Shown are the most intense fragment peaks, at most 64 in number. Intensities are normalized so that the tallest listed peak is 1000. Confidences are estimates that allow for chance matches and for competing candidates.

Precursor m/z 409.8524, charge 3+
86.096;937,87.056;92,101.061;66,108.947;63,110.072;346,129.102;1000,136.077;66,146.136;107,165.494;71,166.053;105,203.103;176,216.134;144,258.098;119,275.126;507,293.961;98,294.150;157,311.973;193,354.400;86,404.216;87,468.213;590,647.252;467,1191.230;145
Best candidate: HHEENISSKM(ox) - 99%
Modifications: oxidation on M10 | Theoretical neutral mass: 1226.5350 Da | Error: +0.3 ppm | Backbone bonds with an ion: 5 of 9 | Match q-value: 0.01 | Protein: Spectrin alpha chain, non-erythrocytic 1 (SPTAN1, Q13813) | Neutral mass: 1226.535 Da | Order not fixed by the main ion series: E3-N5
What each peak is: 86.096 Imm-L/I, 87.056 Imm-N, 110.072 Imm-H, 166.053 y1, 216.134 int(SK), 275.126 b2, 294.150 y2, 404.216 y4-CH4SO, 468.213 y4, 647.252 b5

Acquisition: Sampled organism(s): Homo sapiens. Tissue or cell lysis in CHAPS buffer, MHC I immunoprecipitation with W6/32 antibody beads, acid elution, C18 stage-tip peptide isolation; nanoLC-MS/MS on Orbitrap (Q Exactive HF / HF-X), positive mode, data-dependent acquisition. Conditions of this sample: extract: MHC class I immunoprecipitated peptides. No protease step here; the peptides were measured undigested.